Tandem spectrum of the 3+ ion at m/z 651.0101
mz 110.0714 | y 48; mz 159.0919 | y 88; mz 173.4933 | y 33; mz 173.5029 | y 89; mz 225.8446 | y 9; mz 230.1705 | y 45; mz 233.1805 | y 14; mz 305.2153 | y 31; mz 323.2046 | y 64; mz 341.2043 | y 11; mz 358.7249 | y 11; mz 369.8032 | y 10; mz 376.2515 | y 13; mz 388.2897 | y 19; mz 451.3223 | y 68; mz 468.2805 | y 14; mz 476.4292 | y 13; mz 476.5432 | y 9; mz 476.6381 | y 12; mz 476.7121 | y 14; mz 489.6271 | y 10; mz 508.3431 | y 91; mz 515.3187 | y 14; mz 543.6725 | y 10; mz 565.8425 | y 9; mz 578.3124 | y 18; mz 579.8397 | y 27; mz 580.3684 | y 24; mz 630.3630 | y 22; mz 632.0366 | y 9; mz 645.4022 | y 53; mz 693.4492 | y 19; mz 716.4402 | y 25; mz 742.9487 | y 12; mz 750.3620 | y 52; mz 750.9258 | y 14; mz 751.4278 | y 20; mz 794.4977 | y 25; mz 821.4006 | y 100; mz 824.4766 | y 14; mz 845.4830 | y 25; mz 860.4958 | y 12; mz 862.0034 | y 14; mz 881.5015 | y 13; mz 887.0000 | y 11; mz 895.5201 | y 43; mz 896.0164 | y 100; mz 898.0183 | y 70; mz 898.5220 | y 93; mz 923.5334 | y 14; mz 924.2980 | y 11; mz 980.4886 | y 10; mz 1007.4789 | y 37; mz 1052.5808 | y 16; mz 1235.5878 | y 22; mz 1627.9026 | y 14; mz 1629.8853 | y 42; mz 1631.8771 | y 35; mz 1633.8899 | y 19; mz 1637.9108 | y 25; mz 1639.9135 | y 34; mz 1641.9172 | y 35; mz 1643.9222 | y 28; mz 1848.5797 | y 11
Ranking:
1. [TMTpro]-ASN[Deamidated]GDAWVEAHGK[TMTpro]	0.98
Elemental formula: C73[13C]14H133N19[15N]4O27 | Monoisotopic mass: 1950.0092 Da | Share of listed intensity explained: 39% | Bonds covered: 10 of 12 | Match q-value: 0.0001 | Protein's organism: Mus musculus | Measured neutral mass: 1950.008 Da
Annotation: 110.0714 immonium H | 159.0919 immonium W | 305.2153 whole tag | 323.2046 y3^2 | 358.7249 y4^2 | 376.2515 b1 | 451.3223 y1 | 508.3431 y2 | 578.3124 b3 | 645.4022 y3 | 716.4402 y4 | 750.3620 b5 | 821.4006 b6 | 845.4830 y5 | 1007.4789 b7 | 1235.5878 b9

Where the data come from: organism=Mus musculus. The proteins had been digested by trypsin. Instrument: Orbitrap Fusion; fragmentation: HCD.